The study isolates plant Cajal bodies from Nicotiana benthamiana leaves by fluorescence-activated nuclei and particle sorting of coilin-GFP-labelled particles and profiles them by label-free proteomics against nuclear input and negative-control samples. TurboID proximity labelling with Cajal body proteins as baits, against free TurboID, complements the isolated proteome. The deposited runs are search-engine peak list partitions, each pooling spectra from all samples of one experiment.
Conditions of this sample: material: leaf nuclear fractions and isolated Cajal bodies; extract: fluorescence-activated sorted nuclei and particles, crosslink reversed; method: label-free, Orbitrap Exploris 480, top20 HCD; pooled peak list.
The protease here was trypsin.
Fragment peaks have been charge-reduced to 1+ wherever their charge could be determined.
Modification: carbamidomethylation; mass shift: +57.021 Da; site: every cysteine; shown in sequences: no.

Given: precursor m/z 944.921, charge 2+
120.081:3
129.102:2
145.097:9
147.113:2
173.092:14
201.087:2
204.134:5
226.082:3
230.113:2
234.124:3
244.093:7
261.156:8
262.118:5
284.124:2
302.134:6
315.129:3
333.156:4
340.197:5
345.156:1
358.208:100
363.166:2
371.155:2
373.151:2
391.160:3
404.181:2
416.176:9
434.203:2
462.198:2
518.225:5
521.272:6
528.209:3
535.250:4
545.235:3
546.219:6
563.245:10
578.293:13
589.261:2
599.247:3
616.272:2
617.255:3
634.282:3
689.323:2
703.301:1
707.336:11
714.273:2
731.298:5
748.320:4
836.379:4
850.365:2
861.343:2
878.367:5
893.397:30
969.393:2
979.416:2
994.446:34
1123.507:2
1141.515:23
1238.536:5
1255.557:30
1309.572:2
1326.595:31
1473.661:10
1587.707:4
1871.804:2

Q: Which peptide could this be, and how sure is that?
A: TAENFANFTGEQ[Deamidated]GYPGGK
Confidence in the match: 99%
Lower-ranked matches: nothing close

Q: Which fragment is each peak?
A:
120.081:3 imm F
129.102:2 y1-H2O
145.097:9 a2
147.113:2 y1
173.092:14 b2
201.087:2 internal AE
204.134:5 y2
226.082:3 internal EN-H2O
230.113:2 ?
234.124:3 internal NF-CO
244.093:7 internal EN
261.156:8 y3
262.118:5 internal NF
284.124:2 b3-H2O
302.134:6 b3
315.129:3 internal AEN
333.156:4 internal NFA
340.197:5 y4-H2O
345.156:1 internal NFT-H2O
358.208:100 y4
363.166:2 internal NFT
371.155:2 ?
373.151:2 internal ENF-H2O
391.160:3 internal ENF
404.181:2 ?
416.176:9 b4
434.203:2 internal ANFT
462.198:2 internal AENF
518.225:5 ?
521.272:6 y5
528.209:3 ?
535.250:4 a5
545.235:3 b5-H2O
546.219:6 b5-NH3
563.245:10 b5
578.293:13 y6
589.261:2 ?
599.247:3 ?
616.272:2 b6-H2O
617.255:3 b6-NH3
634.282:3 b6
689.323:2 ?
703.301:1 ?
707.336:11 y7
714.273:2 ?
731.298:5 b7-NH3
748.320:4 b7
836.379:4 y8
850.365:2 y16-NH3++
861.343:2 ?
878.367:5 b8-NH3
893.397:30 y9
969.393:2 ?
979.416:2 b9-NH3
994.446:34 y10
1123.507:2 y11-H2O
1141.515:23 y11
1238.536:5 y12-NH3
1255.557:30 y12
1309.572:2 y13-NH3
1326.595:31 y13
1473.661:10 y14
1587.707:4 y15
1871.804:2 ?

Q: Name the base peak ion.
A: The peak at m/z 358.208 is y4: the last 4 residues (PGGK), charge 1+.

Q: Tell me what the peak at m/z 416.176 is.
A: The peak at m/z 416.176 is the ion b4, which here means the first 4 residues (TAEN), charge 1+.

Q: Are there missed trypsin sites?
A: There are none.

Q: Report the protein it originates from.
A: Chlorophyll a-b binding protein, chloroplastic (LOC104221518, A0A1U7W9G7, Nicotiana sylvestris), residues 180 to 197; it is shared, with other genes numbering 4.